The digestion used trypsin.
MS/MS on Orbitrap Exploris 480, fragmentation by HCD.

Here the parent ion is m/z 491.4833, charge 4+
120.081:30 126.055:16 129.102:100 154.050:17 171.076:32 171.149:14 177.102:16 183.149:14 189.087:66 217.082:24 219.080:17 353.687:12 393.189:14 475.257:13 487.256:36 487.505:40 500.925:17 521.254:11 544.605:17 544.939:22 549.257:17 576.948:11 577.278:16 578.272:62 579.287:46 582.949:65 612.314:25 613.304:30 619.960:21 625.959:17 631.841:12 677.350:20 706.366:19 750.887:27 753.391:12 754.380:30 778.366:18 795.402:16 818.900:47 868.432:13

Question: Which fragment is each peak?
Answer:
y3 +MSR 393.189
y4 +Q 521.254
y5 +G 578.272
y6 +K 706.366
y6^2 353.687
y9^2 +DFE 549.257
y10^2 +K 613.304
y11^2 +K 677.350
y12^2 +F 750.887
y12^3 500.925
y13^3 +M 544.605
y14^3 +D 582.949
y15^3 +E 625.959
b2 +SE 217.082
a2 189.087
internal MS 219.080
imm. F 120.081
y13^3 isotope 544.939

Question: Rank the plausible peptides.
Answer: SEDMFKKDFEKGQMSR, very strong

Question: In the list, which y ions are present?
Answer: y3, y4, y5, y6, y9, y10, y11, y12, y13, y14 and y15.

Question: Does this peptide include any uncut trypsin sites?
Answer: The missed-cleavage count is 3, with no cut after K6, K7 and K11.

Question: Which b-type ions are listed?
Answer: b2.